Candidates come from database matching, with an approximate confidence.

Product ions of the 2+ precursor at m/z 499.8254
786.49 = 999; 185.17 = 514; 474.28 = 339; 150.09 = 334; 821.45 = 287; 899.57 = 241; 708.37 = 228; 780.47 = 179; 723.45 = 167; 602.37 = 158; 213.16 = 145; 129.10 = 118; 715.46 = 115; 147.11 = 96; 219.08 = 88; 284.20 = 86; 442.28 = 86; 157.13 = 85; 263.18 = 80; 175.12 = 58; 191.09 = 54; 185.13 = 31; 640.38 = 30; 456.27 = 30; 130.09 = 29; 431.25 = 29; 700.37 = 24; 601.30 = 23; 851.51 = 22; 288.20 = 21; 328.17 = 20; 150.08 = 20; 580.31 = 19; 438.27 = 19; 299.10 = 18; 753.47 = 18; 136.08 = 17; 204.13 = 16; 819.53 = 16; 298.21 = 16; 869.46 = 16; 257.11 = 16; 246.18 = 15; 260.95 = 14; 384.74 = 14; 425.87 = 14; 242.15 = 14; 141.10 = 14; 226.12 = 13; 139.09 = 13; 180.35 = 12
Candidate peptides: {"VIAIKPMVK": "99%"}
Precursor mass error: +0.4 ppm
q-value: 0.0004
Ions assigned: 129.10 -> y1-18; 130.09 -> y1-17; 147.11 -> y1; 157.13 -> internal IA-28; 185.13 -> internal IA; 185.17 -> a2; 213.16 -> b2; 246.18 -> y2; 284.20 -> b3; 298.21 -> internal IAI; 328.17 -> internal PMV; 456.27 -> y4-18; 474.28 -> y4; 602.37 -> y5; 715.46 -> y6; 753.47 -> b7; 786.49 -> y7; 899.57 -> y8

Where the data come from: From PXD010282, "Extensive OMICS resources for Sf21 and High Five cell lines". Species listed for the study: Spodoptera frugiperda and Trichoplusia ni. Sample conditions: strain: High Five; material: cells; extract: tryptic peptides, high pH reversed-phase prefractionated; method: MaxQuant Andromeda peak list, HCD FTMS. Digestion: trypsin. The peak lists were processed by MaxQuant, which moves fragments of known charge to their 1+ m/z.